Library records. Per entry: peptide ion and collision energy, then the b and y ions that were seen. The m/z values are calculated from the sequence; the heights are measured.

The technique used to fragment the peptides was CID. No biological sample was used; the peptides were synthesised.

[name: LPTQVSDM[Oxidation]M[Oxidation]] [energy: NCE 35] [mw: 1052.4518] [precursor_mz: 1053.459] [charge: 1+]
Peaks
312.192 0.1 "b_3"
313.089 2.0 "y_2"
428.116 3.3 "y_3"
440.250 13.9 "b_4"
515.148 12.9 "y_4"
539.319 57.5 "b_5"
614.216 18.7 "y_5"
626.351 16.7 "b_6"
741.378 81.2 "b_7"
742.275 31.1 "y_6"
843.322 21.3 "y_7"
888.413 100.0 "b_8"
940.375 14.3 "y_8"

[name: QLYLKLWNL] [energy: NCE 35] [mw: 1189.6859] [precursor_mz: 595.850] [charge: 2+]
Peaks
242.150 24.9 "b_2"
246.145 51.1 "y_2"
337.205 0.7 "y_5 2+"
380.242 0.3 "b_6 2+"
405.213 23.4 "b_3"
432.224 31.4 "y_3"
473.281 34.2 "b_7 2+"
475.279 30.2 "y_7 2+"
518.297 27.0 "b_4"
530.303 51.9 "b_8 2+"
531.821 1.7 "y_8 2+"
545.308 39.3 "y_4"
646.392 4.4 "b_5"
673.403 100.0 "y_5"
759.476 7.4 "b_6"
786.487 41.4 "y_6"
945.556 32.4 "b_7"
949.551 75.3 "y_7"
1059.599 3.6 "b_8"
1062.635 2.1 "y_8"

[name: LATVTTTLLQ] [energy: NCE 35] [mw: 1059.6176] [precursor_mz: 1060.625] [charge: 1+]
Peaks
373.245 2.0 "y_3"
385.245 2.7 "b_4"
474.292 0.5 "y_4"
486.292 5.0 "b_5"
575.340 6.6 "y_5"
587.340 4.9 "b_6"
676.388 21.5 "y_6"
688.388 20.5 "b_7"
801.472 100.0 "b_8"
876.504 8.1 "y_8"
914.556 99.7 "b_9"
947.541 2.3 "y_9"

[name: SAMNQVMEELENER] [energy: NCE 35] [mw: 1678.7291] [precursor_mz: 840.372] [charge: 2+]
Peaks
290.117 2.4 "b_3"
304.162 5.6 "y_2"
404.160 5.1 "b_4"
418.204 23.9 "y_3"
525.232 1.3 "y_8 2+"
532.218 10.9 "b_5"
547.247 34.7 "y_4"
631.287 23.8 "b_6"
660.331 33.6 "y_5"
695.817 12.2 "y_11 2+"
761.337 20.6 "y_12 2+"
762.327 11.8 "b_7"
789.374 33.8 "y_6"
796.856 12.9 "y_13 2+"
891.370 10.6 "b_8"
918.416 41.8 "y_7"
1020.412 12.4 "b_9"
1049.457 100.0 "y_8"
1133.497 16.4 "b_10"
1148.525 48.0 "y_9"
1262.539 16.2 "b_11"
1276.584 8.2 "y_10"
1376.582 6.9 "b_12"
1390.627 7.2 "y_11"
1505.625 7.2 "b_13"
1521.667 0.6 "y_12"

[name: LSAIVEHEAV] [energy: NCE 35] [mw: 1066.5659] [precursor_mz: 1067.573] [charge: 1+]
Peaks
318.166 0.1 "y_3"
385.245 0.4 "b_4"
455.225 11.1 "y_4"
484.313 1.0 "b_5"
584.267 6.5 "y_5"
613.356 2.5 "b_6"
683.336 8.2 "y_6"
750.414 28.1 "b_7"
796.420 3.1 "y_7"
867.457 5.6 "y_8"
879.457 100.0 "b_8"
950.494 90.6 "b_9"
954.489 1.0 "y_9"

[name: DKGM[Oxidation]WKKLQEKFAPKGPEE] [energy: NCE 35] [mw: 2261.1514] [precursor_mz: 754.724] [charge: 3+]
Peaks
244.129 3.8 "b_2"
277.103 1.5 "y_2"
280.140 0.4 "y_5 2+"
301.151 1.8 "b_3"
328.666 0.9 "y_6 2+"
364.185 0.5 "y_7 2+"
374.156 5.9 "y_3"
431.177 15.9 "y_4"
448.186 1.8 "b_4"
501.766 12.5 "y_9 2+"
502.273 12.5 "b_8 2+"
559.272 6.8 "y_5"
566.288 11.3 "y_10 2+"
566.303 11.3 "b_9 2+"
630.824 15.6 "b_10 2+"
634.265 6.1 "b_5"
656.325 71.2 "y_6"
686.859 22.2 "y_12 2+"
727.362 100.0 "y_7"
750.906 0.2 "y_13 2+"
762.360 6.2 "b_6"
768.406 10.6 "b_12 2+"
803.924 50.1 "b_13 2+"
814.954 12.0 "y_14 2+"
852.451 1.6 "b_14 2+"
874.430 73.6 "y_8"
890.455 3.9 "b_7"
907.994 39.2 "y_15 2+"
916.498 41.1 "b_15 2+"
945.009 13.4 "b_16 2+"
981.511 10.2 "y_16 2+"
993.535 5.6 "b_17 2+"
1002.525 21.7 "y_9"
1003.539 10.3 "b_8"
1010.022 65.3 "y_17 2+"
1058.056 8.0 "b_18 2+"
1074.070 0.4 "y_18 2+"
1131.568 10.3 "y_10"
1131.598 10.3 "b_9"
1259.627 1.0 "y_11"
1260.641 5.1 "b_10"
1372.711 3.0 "y_12"
1388.735 0.1 "b_11"
1500.806 0.9 "y_13"
1535.804 0.3 "b_12"
1606.841 2.3 "b_13"
1628.901 0.4 "y_14"

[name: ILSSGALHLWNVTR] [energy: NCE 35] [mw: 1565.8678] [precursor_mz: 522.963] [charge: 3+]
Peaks
175.119 0.2 "y_1"
188.121 0.1 "y_3 2+"
227.175 6.6 "b_2"
245.143 0.1 "y_4 2+"
276.167 0.2 "y_2"
314.207 0.6 "b_3"
338.182 0.1 "y_5 2+"
375.235 0.2 "y_3"
390.224 0.2 "b_8 2+"
394.724 0.6 "y_6 2+"
401.239 0.4 "b_4"
446.766 0.3 "b_9 2+"
458.261 0.2 "b_5"
463.254 0.5 "y_7 2+"
489.278 1.3 "y_4"
519.796 0.1 "y_8 2+"
529.298 0.1 "b_6"
539.806 0.2 "b_10 2+"
555.314 0.4 "y_9 2+"
583.825 5.5 "y_10 2+"
596.827 0.4 "b_11 2+"
627.341 4.1 "y_11 2+"
642.382 0.1 "b_7"
646.362 0.2 "b_12 2+"
670.857 100.0 "y_12 2+"
675.357 1.2 "y_5"
727.399 7.0 "y_13 2+"
779.441 0.1 "b_8"
788.441 0.6 "y_6"
925.500 0.1 "y_7"
1038.584 0.1 "y_8"
1078.604 0.1 "b_10"
1166.643 0.1 "y_10"
1291.716 0.1 "b_12"

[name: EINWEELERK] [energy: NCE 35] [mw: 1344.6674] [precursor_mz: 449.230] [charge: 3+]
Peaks
147.113 1.5 "y_1"
152.111 1.1 "y_2 2+"
216.632 1.0 "y_3 2+"
243.134 0.9 "b_2"
273.174 3.1 "y_4 2+"
303.214 1.1 "y_2"
337.695 12.6 "y_5 2+"
357.177 0.8 "b_3"
402.217 62.3 "y_6 2+"
432.257 1.9 "y_3"
495.256 49.3 "y_7 2+"
545.341 0.9 "y_4"
552.278 100.0 "y_8 2+"
608.820 1.5 "y_9 2+"
672.299 0.6 "b_5"
801.341 0.3 "b_6"
803.426 0.1 "y_6"
1043.468 0.1 "b_8"

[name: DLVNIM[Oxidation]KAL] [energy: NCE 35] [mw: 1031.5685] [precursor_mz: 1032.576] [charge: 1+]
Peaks
328.187 1.3 "b_3"
331.234 2.0 "y_3"
442.230 5.1 "b_4"
478.269 11.5 "y_4"
555.314 18.8 "b_5"
591.353 5.0 "y_5"
702.349 23.0 "b_6"
705.396 14.2 "y_6"
804.465 9.3 "y_7"
830.444 11.2 "b_7"
901.481 100.0 "b_8"
917.549 31.9 "y_8"

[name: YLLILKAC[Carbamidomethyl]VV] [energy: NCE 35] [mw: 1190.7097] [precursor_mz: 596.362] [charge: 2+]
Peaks
217.155 2.4 "y_2"
277.155 3.6 "b_2"
345.204 1.2 "y_6 2+"
377.185 0.9 "y_3"
390.239 10.4 "b_3"
408.273 1.6 "b_7 2+"
448.222 0.9 "y_4"
458.288 1.1 "y_8 2+"
488.288 12.5 "b_8 2+"
503.323 6.7 "b_4"
514.830 3.3 "y_9 2+"
537.823 100.0 "b_9 2+"
576.317 4.1 "y_5"
616.407 2.9 "b_5"
689.401 7.8 "y_6"
744.502 0.8 "b_6"
802.486 3.6 "y_7"
815.539 0.9 "b_7"
915.570 7.8 "y_8"
975.570 6.0 "b_8"
1028.654 0.2 "y_9"
1074.638 2.6 "b_9"

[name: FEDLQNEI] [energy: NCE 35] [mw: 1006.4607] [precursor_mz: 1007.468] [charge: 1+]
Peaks
375.187 1.9 "y_3"
392.145 12.1 "b_3"
503.246 18.5 "y_4"
505.229 9.2 "b_4"
616.330 14.7 "y_5"
633.288 34.6 "b_5"
731.357 16.5 "y_6"
747.331 19.6 "b_6"
860.400 2.8 "y_7"
876.373 100.0 "b_7"

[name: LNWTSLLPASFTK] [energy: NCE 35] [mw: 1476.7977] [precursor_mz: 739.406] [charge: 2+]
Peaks
228.134 2.4 "b_2"
248.160 0.6 "y_2"
395.229 2.4 "y_3"
414.214 6.9 "b_3"
482.261 4.5 "y_4"
482.279 4.5 "y_9 2+"
515.261 6.1 "b_4"
553.298 1.4 "y_5"
602.293 3.7 "b_5"
625.843 15.6 "y_11 2+"
650.351 100.0 "y_6"
682.864 1.8 "y_12 2+"
715.377 16.9 "b_6"
763.435 46.9 "y_7"
828.461 26.7 "b_7"
876.519 21.6 "y_8"
925.514 0.8 "b_8"
963.551 32.9 "y_9"
996.551 2.7 "b_9"
1064.599 25.7 "y_10"
1083.583 1.9 "b_10"
1230.652 1.6 "b_11"
1250.678 15.0 "y_11"
1331.699 1.8 "b_12"
1364.721 0.1 "y_12"

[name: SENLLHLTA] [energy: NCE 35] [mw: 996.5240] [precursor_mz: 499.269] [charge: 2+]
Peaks
191.103 5.8 "y_2"
217.082 15.0 "b_2"
304.187 3.2 "y_3"
331.125 5.9 "b_3"
334.211 0.1 "y_6 2+"
347.680 0.7 "b_6 2+"
391.232 3.4 "y_7 2+"
404.222 2.1 "b_7 2+"
441.246 36.4 "y_4"
444.209 11.4 "b_4"
454.745 100.0 "b_8 2+"
554.330 20.7 "y_5"
557.293 6.7 "b_5"
667.414 8.3 "y_6"
694.352 9.0 "b_6"
781.457 35.3 "y_7"
807.436 15.3 "b_7"
908.484 8.6 "b_8"
910.499 0.2 "y_8"

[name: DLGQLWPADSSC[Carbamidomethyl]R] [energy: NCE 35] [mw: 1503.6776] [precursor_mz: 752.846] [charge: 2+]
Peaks
229.118 0.7 "b_2"
286.140 0.6 "b_3"
335.150 1.1 "y_2"
348.142 0.3 "y_6 2+"
414.198 5.6 "b_4"
422.182 1.2 "y_3"
509.214 4.9 "y_4"
527.282 18.7 "b_5"
546.251 0.7 "y_9 2+"
610.280 1.7 "y_10 2+"
624.241 4.3 "y_5"
638.791 10.4 "y_11 2+"
695.278 9.2 "y_6"
695.333 9.2 "y_12 2+"
713.362 56.4 "b_6"
792.331 100.0 "y_7"
810.414 0.8 "b_7"
881.452 1.6 "b_8"
978.410 41.7 "y_8"
996.479 2.3 "b_9"
1083.510 1.2 "b_10"
1091.494 11.8 "y_9"
1170.543 0.8 "b_11"
1219.552 0.1 "y_10"
1276.574 0.3 "y_11"
1330.573 1.2 "b_12"